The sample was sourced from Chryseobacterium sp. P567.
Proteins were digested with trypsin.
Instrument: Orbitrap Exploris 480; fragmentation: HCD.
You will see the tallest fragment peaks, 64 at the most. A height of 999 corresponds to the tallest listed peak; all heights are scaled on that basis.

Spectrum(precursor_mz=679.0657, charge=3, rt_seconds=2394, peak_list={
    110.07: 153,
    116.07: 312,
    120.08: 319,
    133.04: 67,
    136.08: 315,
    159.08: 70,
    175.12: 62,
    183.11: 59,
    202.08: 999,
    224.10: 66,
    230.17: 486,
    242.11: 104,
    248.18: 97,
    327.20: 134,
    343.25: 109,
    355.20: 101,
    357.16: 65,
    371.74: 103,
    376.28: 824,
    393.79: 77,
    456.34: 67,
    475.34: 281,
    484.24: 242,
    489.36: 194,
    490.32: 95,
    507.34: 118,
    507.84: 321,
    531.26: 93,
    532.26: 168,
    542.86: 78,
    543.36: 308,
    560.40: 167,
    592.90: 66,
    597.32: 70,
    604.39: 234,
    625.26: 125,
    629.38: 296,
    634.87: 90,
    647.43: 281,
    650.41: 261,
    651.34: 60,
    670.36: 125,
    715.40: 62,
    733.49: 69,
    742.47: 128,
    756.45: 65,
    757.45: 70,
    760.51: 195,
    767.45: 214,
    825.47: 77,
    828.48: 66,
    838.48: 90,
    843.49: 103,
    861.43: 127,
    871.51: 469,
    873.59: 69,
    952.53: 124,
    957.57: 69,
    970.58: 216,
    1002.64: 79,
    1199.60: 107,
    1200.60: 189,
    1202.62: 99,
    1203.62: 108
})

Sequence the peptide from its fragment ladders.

For precursor m/z 679.0657 and charge 3+: neutral mass 2034.175 Da.

The y-ion series, read from the C-terminus, with a start of 19.018 (water plus a proton):
y1 376.28: +357.26 = K(+229.16)
y2 475.34: +99.06 = V
y3 604.39: +129.05 = E
y4 767.45: +163.06 = Y
y5 838.48: +71.03 = A
y6 952.53: +114.05 = N
Beyond the last y ion, up to the whole peptide (MH+): 1082.65 = a gap (residues unknown)

b ladder as read from the N-terminus, with a proton (1.007) as the base:
b ion 629.38: +628.37 = a gap (residues unknown)
b ion 742.47: +113.09 = L/I
b ion 871.51: +129.04 = E
b ion 970.58: +99.07 = V

The complement of y 952.53 lies 113.08 from b 970.58: L/I

Combined: {628.37}LEVLNAYEVK[+229.1629]. These steps give only the mass of each gap. L is written for L/I.

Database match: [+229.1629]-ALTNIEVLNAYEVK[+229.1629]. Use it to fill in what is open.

[+229.1629]-ALTN accounts for the 628.37 gap (calc. 628.375).
Its calculated mass is 2034.177 Da, and the precursor gives 2034.175.

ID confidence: very strong
Fragment ions: 136.08 -> immonium Y, 230.17 -> whole tag, 327.20 -> int(VLN), 376.28 -> y1+, 475.34 -> y2+, 604.39 -> y3+, 629.38 -> b4+, 742.47 -> b5+, 767.45 -> y4+, 838.48 -> y5+, 871.51 -> b6+, 952.53 -> y6+, 970.58 -> b7+